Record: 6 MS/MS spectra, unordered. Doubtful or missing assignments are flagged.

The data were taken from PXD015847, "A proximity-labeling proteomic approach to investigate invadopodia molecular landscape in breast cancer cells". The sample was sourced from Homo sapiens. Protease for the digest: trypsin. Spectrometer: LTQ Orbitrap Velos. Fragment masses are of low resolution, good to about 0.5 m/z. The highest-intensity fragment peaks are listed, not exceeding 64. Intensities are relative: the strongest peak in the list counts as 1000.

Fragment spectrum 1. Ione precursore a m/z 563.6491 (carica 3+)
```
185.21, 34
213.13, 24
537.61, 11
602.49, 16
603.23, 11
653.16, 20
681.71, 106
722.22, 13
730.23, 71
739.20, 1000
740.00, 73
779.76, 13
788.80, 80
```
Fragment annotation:
681.71	y12^2
739.20	y13^2
788.80	y14^2
213.13	b2
185.21	a2
Candidate peptides:
- LVN(+0.98)GTSQSFIIRPQK (0.75)
- LVNGTSQSFIIRPQ(+0.98)K (0.10)
- LVNGTSQ(+0.98)SFIIRPQK (0.05)
Localization is not certain.
Protein: Focal adhesion kinase 1 (PTK2, Q05397); Observed mass: 1687.925 Da

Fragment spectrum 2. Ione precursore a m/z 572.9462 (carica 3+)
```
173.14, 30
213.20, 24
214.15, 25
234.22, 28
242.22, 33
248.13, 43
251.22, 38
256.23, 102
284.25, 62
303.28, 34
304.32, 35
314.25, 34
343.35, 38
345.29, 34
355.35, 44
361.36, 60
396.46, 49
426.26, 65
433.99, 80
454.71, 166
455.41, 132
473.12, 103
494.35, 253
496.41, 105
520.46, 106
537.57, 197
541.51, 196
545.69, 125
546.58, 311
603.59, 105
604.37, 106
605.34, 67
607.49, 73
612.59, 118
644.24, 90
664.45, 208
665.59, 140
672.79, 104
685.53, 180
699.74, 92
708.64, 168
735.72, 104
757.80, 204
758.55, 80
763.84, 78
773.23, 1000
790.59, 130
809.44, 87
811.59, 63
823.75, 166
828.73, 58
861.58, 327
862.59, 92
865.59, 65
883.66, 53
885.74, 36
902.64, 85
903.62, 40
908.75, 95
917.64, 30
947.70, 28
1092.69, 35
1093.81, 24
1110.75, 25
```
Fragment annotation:
234.22	y2
494.35	y4
607.49	y5
664.45	y6
811.59	y7
454.71	y8^2
1092.69	y10
546.58	y10^2
644.24	y11^2
708.64	y12^2
773.23	y13^2
823.75	y14^2
173.14	b2
809.44	b7
612.59	b11^2
284.25	b3-18
1093.81	y10 M+1
Candidate peptides:
- ATEEH(+57.02)PSPFGIPYSK (0.55)
- ATEE(+57.02)HPSPFGIPYSK (0.15)
Localization is not certain.
Observed mass: 1715.817 Da

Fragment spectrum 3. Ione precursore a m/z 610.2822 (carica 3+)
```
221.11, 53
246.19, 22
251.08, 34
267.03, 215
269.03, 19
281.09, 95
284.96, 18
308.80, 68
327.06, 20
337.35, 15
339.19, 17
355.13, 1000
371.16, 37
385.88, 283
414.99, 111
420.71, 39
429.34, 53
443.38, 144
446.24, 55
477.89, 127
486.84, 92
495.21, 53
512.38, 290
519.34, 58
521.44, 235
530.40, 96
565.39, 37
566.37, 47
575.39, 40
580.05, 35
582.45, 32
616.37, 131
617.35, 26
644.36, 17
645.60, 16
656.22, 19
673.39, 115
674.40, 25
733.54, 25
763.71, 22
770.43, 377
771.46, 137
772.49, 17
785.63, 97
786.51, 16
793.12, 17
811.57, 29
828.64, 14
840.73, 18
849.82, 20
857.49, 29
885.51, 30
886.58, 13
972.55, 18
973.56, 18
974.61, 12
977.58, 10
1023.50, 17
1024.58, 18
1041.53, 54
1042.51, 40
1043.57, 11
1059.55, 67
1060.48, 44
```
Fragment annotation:
673.39	y5
1059.55	y9
530.40	y9^2
770.43	b8
385.88	b8^2
885.51	b9
443.38	b9^2
446.24	y4-98
575.39	y5-98
1041.53	y9-18
521.44	y9-18^2
674.40	y5 M+1
771.46	b8 M+1
886.58	b9 M+1
1060.48	y9 M+1
Candidate peptides:
- GGSQRGRADTGLET(+79.97)STR (0.70)
- GGSQRGRADTGLETST(+79.97)R (0.15)
- GGSQRGRADTGLETS(+79.97)TR (0.10)
Localization is not certain.
Protein: Double-strand break repair protein MRE11 (MRE11, P49959); Observed mass: 1827.825 Da

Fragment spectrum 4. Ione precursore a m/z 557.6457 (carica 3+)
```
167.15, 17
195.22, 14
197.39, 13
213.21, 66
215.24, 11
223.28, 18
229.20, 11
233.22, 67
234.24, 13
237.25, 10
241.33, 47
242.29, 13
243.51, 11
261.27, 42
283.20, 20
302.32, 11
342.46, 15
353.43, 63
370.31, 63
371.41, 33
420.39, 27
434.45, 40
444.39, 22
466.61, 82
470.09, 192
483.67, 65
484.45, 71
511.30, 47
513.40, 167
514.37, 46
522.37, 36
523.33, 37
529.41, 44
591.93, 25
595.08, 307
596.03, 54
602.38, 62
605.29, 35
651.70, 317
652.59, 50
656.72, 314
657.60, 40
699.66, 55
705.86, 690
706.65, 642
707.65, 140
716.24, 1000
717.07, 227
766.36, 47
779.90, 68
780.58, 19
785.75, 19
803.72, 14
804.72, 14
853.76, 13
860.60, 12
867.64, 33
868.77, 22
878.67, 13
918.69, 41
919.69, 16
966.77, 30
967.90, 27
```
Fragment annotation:
513.40	y4
878.67	y7
595.08	y11^2
651.70	y12^2
716.24	y13^2
241.33	b2
370.31	b3
522.37	b10^2
213.21	a2
514.37	y4 M+1
Candidate peptides:
- (+42.01)-VVEIAPAAHLDPQLR (0.80)
Observed mass: 1669.915 Da

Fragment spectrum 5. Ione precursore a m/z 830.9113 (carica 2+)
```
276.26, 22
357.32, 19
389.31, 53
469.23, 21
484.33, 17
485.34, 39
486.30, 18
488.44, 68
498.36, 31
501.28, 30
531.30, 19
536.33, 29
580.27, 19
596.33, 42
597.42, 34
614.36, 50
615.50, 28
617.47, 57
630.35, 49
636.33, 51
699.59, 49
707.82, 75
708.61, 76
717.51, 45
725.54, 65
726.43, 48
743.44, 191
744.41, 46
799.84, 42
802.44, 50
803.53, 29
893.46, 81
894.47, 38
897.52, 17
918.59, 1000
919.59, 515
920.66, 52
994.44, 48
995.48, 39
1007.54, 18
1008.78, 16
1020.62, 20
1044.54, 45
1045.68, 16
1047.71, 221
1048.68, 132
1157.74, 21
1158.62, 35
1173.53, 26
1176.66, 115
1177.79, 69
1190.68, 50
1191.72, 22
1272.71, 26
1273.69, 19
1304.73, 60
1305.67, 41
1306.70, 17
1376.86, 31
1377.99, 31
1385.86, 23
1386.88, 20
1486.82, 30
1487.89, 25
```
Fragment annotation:
276.26	y2
389.31	y3
488.44	y4
617.47	y5
918.59	y8
1047.71	y9
1176.66	y10
1304.73	y11
717.51	y12^2
357.32	b3
485.34	b4
614.36	b5
743.44	b6
897.52	b8
1044.54	b9
1173.53	b10
1272.71	b11
1385.86	b12
1486.82	b13
1158.62	y10-18
596.33	b5-18
725.54	b6-18
744.41	b6 M+1
919.59	y8 M+1
1045.68	b9 M+1
1048.68	y9 M+1
1177.79	y10 M+1
1273.69	b11 M+1
1305.67	y11 M+1
1386.88	b12 M+1
1487.89	b13 M+1
Candidate peptides:
- INQ(+0.98)QEEPGFEVITR (0.50)
- IN(+0.98)QQEEPGFEVITR (0.35)
- INQQ(+0.98)EEPGFEVITR (0.15)
Localization is not certain.
Protein: TBC1 domain family member 15 (TBC1D15, Q8TC07); Observed mass: 1659.808 Da

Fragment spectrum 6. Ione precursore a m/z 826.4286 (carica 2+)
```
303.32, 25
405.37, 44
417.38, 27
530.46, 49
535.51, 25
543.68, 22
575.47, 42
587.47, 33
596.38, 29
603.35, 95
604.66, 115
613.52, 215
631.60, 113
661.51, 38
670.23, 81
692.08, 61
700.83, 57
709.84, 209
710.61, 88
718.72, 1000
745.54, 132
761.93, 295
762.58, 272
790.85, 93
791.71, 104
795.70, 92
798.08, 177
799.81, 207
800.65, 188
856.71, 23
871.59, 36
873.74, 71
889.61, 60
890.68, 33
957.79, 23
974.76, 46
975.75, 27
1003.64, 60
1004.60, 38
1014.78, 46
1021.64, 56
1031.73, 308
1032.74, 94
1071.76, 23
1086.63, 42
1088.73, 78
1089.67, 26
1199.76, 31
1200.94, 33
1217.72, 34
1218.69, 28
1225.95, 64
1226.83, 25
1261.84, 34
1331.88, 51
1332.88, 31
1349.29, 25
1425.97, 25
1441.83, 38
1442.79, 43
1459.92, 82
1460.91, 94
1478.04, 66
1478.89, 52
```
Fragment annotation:
303.32	y2
417.38	y3
530.46	y4
631.60	y5
745.54	y6
873.74	y7
974.76	y8
1031.73	y9
1225.95	y10
670.23	y11^2
718.72	y12^2
1021.64	b9
1478.04	b13
856.71	y7-17
957.79	y8-17
1014.78	y9-17
604.66	y10-18^2
709.84	y12-18^2
603.35	b5-18
889.61	b8-18
1003.64	b9-18
1217.72	b11-18
1331.88	b12-18
1459.92	b13-18
1460.91	b13-17
613.52	y10^2 or y5-18
975.75	y8 M+1
1032.74	y9 M+1
1226.83	y10 M+1
1478.89	b13 M+1
Candidate peptides:
- ESPLH(+57.02)GTQNTINKR (0.75)
Observed mass: 1650.843 Da